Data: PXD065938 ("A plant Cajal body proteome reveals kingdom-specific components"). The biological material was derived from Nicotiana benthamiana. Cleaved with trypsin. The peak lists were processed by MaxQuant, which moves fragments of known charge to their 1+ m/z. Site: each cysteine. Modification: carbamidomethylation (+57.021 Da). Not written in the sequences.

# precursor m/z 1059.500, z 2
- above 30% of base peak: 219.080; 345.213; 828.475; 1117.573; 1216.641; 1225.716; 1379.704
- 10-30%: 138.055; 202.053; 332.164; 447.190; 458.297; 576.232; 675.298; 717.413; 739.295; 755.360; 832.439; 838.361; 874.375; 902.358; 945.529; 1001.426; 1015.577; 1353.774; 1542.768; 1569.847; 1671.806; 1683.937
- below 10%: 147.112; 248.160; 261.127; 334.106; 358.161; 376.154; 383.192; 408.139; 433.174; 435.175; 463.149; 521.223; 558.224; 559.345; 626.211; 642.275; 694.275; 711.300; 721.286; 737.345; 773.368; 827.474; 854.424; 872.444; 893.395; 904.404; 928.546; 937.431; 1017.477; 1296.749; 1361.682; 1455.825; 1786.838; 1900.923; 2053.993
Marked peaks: 147.112 y1 +K | 248.160 y2 +T | 345.213 y3 +P | 458.297 y4 +I | 559.345 y5 +T | 717.413 y7 +SA | 832.439 y8 +D | 945.529 y9 +I | 1117.573 y11 +GD | 1216.641 y12 +V | 1379.704 y13 +Y | 1542.768 y14 +Y | 1671.806 y15 +E | 1786.838 y16 +D | 219.080 b2 +AM[Oxidation] | 332.164 b3 +L | 447.190 b4 +D | 576.232 b5 +E | 739.295 b6 +Y | 902.358 b7 +Y | 1001.426 b8 +V | 1361.682 y13-H2O | 383.192 b4-CH4SO | 558.224 b5-H2O | 675.298 b6-CH4SO | 721.286 b6-H2O | 838.361 b7-CH4SO | 937.431 b8-CH4SO | 711.300 a6 | 261.127 internal-M[Oxidation]L | 358.161 internal-LDE | 376.154 internal-M[Oxidation]LD | 408.139 internal-DEY | 521.223 internal-LDEY
Peptide: AM[Oxidation]LDEYYVGDIDSATIPTK (99%)
Modified residues: oxidation on M2 | Molecular formula: C93H144N20O34S | Calculated monoisotopic mass: 2116.9875 Da | Intensity explained: 62% | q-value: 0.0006 | Observed mass: 2116.985 Da | Order not fixed by the main ion series: A1-M2, G9-D10, S13-A14